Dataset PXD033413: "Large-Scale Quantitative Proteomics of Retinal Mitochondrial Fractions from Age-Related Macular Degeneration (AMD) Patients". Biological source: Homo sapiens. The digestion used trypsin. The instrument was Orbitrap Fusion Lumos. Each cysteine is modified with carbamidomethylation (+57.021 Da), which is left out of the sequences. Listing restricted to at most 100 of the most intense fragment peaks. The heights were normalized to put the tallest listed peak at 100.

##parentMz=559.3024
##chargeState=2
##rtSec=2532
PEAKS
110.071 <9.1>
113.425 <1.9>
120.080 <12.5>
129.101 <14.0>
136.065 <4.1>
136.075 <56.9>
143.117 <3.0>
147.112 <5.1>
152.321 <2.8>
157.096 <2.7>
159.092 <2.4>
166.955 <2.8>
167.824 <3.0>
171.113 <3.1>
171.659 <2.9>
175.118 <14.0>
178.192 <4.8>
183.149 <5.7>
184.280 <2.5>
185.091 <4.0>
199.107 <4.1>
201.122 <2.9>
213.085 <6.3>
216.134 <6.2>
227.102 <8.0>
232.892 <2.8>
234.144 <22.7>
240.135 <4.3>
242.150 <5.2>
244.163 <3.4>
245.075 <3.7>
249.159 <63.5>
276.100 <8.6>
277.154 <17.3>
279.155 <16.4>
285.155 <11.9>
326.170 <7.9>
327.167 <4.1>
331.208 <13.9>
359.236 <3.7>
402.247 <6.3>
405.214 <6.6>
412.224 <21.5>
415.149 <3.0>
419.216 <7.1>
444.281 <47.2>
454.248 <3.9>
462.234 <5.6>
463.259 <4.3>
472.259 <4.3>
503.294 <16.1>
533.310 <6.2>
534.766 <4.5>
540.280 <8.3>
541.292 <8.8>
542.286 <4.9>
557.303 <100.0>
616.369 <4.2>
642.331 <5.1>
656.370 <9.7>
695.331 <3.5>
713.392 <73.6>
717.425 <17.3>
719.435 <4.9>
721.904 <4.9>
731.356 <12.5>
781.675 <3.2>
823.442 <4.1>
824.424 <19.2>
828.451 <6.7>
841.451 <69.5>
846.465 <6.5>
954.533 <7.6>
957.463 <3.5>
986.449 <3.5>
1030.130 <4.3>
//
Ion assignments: {"175.118": "y1 +R", "331.208": "y3 +GV", "557.303": "y5 +PE", "279.155": "y5²⁺", "656.370": "y6 +V", "713.392": "y7 +G", "841.451": "y8 +Q", "954.533": "y9 +L", "277.154": "b2 +YL", "405.214": "b3 +Q", "462.234": "b4 +G", "540.280": "y5-NH3", "823.442": "y8-H2O", "824.424": "y8-NH3", "412.224": "y8-H2O²⁺", "249.159": "a2", "129.101": "internal GV-CO", "157.096": "internal GV", "199.107": "internal PE-CO", "227.102": "internal PE", "242.150": "internal LQ", "285.155": "internal QGV", "326.170": "internal VPE", "136.075": "immonium Y"}
Shortlist:
  YLQGVPEGVR: near certain, 99%
Mods: none | Precursor error: -2.2 ppm | Bond coverage: 7 of 9 | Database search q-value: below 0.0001 | Order not fixed by the main ion series: P6-E7, G8-V9